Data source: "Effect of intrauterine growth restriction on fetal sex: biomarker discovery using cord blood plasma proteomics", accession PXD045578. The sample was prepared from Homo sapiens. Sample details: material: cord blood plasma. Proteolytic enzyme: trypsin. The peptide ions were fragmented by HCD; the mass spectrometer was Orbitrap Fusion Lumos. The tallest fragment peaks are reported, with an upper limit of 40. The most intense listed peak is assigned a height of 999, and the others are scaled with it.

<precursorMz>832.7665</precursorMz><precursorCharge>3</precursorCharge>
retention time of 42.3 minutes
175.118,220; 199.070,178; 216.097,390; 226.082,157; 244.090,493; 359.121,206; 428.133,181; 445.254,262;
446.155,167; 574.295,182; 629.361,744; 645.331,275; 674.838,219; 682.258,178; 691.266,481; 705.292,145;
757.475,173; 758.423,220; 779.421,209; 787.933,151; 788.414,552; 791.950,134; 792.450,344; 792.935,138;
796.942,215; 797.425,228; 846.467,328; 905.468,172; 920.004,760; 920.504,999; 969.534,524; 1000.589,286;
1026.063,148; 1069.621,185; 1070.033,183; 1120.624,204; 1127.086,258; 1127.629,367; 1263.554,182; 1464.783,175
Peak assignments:
629.361,y6
920.504,y8
1120.624,y10
1464.783,y13
796.942,y14^2
846.467,y15^2
920.004,y16^2
969.534,y17^2
1026.063,y18^2
244.090,b2
359.121,b3
446.155,b4
787.933,y14-H2O^2
788.414,y14-NH3^2
226.082,b2-H2O
428.133,b4-H2O
216.097,a2
Match: NEDSLVFVQTDKSIYKPGQTVK (prob. 99%)
Chemical formula: C111H178N28O37
Mass error: -5.2 ppm
Cleavages seen: 11 of 21
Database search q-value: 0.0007
Source protein: Alpha-2-macroglobulin (A2M, P01023)
Location: 124-145
Species: Homo sapiens